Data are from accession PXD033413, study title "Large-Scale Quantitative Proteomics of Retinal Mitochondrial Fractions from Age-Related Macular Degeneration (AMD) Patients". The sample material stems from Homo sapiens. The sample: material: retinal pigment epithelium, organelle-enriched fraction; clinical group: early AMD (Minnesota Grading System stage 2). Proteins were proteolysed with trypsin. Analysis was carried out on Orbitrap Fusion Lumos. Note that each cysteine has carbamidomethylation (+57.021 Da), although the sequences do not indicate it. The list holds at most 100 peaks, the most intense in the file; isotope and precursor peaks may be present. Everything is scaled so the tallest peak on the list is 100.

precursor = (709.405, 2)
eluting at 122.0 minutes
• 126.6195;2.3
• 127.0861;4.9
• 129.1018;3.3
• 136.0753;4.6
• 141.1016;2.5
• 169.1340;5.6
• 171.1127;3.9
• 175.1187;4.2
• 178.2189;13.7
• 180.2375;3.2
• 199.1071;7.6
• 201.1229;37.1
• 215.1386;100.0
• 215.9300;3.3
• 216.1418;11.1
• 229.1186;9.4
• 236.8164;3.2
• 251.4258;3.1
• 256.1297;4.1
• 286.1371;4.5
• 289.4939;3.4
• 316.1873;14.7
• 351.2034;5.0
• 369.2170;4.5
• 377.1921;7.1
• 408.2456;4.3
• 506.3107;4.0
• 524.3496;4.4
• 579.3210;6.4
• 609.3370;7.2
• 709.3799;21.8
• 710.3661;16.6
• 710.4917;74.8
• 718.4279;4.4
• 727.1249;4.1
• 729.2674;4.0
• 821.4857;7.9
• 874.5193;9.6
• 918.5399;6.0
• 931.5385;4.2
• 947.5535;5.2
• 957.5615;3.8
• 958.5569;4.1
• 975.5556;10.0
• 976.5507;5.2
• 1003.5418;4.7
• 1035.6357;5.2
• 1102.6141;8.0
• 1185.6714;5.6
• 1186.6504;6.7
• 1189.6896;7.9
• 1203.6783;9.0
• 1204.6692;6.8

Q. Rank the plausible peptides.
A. DLGPTLLVHGVTPV
Assignment confidence: confident, 99%
Competing matches: none in contention

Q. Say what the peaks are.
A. 215.1386 y2 | 316.1873 y3 | 609.3370 y6 | 821.4857 y8 | 1035.6357 y10 | 1189.6896 y12 | 229.1186 b2 | 286.1371 b3 | 1003.5418 b10 | 1102.6141 b11 | 1203.6783 b12 | 579.3210 b6-H2O | 1185.6714 b12-H2O | 201.1229 a2 | 975.5556 a10 | 171.1127 internal-LG | 199.1071 internal-PT | 256.1297 internal-GPT | 216.1418 y2+i | 976.5507 a10+i

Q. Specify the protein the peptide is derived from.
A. Solute carrier family 12 member 9 (SLC12A9, Q9BXP2), residues 896 to 909.

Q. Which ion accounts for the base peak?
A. m/z 215.1386: y2, the last 2 residues (PV), charge 1+.

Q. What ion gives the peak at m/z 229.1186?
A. The annotation at m/z 229.1186 is b2, which stands for the first 2 residues (DL), charge 1+.

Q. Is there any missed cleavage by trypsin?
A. No missed cleavages.